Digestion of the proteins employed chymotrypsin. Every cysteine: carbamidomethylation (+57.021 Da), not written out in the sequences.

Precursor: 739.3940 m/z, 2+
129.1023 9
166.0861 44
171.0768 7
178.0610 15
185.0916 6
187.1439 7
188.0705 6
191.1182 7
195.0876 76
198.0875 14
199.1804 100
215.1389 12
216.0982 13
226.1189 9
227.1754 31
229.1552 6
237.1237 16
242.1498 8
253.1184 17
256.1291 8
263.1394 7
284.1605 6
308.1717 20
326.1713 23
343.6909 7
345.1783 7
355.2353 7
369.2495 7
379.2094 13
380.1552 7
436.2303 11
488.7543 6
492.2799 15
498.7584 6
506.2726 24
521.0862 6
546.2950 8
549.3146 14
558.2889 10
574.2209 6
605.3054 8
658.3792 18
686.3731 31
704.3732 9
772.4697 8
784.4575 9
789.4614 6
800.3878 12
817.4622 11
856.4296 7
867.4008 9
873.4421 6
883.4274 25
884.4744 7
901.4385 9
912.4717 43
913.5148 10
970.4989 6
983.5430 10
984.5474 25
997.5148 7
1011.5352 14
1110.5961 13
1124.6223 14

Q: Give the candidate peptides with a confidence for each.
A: GHIGALHPEVITSF
Confidence: confident

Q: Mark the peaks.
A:
166.0861  y1
195.0876  b2
242.1498  internal IGA
253.1184  y2
308.1717  b3
326.1713  internal PEV
343.6909  b7^2
355.2353  internal IGAL
379.2094  internal HIGA
436.2303  b5
506.2726  b10^2
549.3146  b6
658.3792  a7
686.3731  b7
884.4744  a9
912.4717  b9
983.5430  a10
1011.5352  b10
1124.6223  b11

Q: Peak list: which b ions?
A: b2, b3, b5, b6, b7, b9, b10 and b11.

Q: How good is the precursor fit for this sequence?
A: The m/z should be 739.3935 in theory, so the error is +0.6 ppm.

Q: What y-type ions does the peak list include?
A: y1 and y2.